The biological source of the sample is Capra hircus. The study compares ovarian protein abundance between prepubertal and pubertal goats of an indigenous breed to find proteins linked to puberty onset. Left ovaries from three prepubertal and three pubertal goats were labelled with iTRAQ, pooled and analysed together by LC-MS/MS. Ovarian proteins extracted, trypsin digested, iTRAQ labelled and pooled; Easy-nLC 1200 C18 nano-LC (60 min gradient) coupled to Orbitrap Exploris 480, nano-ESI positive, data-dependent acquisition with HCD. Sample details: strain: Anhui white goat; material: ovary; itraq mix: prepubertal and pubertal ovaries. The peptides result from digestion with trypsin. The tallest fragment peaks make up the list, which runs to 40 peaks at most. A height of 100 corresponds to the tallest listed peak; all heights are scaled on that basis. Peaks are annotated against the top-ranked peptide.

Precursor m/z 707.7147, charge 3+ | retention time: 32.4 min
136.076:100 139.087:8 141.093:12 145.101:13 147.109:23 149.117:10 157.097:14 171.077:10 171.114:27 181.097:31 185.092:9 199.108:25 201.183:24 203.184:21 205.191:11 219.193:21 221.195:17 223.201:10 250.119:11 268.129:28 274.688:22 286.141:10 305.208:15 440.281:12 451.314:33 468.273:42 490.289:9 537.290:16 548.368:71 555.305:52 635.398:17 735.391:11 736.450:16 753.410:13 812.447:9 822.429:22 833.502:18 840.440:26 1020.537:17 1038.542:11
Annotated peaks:
* 451.31 = y1 +K(itraq8)
* 548.37 = y2 +P
* 274.69 = y2^2
* 635.40 = y3 +S
* 736.45 = y4 +T
* 833.50 = y5 +P
* 735.39 = y11^2
* 468.27 = b1 +(itraq8)-Y
* 555.31 = b2 +S
* 753.41 = b4 +PT
* 840.44 = b5 +S
* 1038.54 = b7 +PT
* 537.29 = b2-H2O
* 822.43 = b5-H2O
* 1020.54 = b7-H2O
* 440.28 = a1
* 812.45 = a5
* 157.10 = internal-SP-CO
* 171.11 = internal-PT-CO
* 181.10 = internal-PT-H2O
* 185.09 = internal-SP
* 199.11 = internal-PT
* 268.13 = internal-SPT-H2O
* 286.14 = internal-SPT
* 136.08 = imm(Y)
Leading candidate: (itraq8)-YSPTSPTYSPTSPK(itraq8) [0.99]
Modified residues: an iTRAQ 8-plex tag on the N-terminus and an iTRAQ 8-plex tag on K14
Chemical formula: C82[13C]14H149N21[15N]2O30
Error: -1.3 ppm
Bonds covered: 11 of 13
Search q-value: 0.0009
Observed mass: 2120.122 Da
Stretches of unproven order: P6-T7, Y8-S9